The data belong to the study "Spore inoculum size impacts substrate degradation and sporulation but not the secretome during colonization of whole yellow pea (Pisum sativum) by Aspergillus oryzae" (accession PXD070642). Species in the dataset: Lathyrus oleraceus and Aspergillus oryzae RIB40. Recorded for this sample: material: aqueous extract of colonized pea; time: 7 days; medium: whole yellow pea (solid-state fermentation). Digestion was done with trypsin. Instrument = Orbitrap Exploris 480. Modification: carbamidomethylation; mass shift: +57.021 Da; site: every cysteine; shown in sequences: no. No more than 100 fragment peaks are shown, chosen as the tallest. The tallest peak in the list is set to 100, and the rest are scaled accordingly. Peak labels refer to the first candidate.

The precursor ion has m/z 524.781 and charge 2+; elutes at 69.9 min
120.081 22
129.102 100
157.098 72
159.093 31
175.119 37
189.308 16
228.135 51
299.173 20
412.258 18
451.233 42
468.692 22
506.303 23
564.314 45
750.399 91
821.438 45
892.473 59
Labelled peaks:
mz,ion
175.119,y1
451.233,y3
564.314,y4
750.399,y5
821.438,y6
892.473,y7
157.098,b2
228.135,b3
299.173,b4
129.102,a2
120.081,Imm-F
159.093,Imm-W
Putative peptide: GVAAWLFER, very high, 99%
Formula: C50H73N13O12
Monoisotopic mass: 1047.5502 Da
Share of listed intensity explained: 89%
Bonds covered: 6 of 8
Protein's organism: Aspergillus oryzae
Observed mass: 1047.547 Da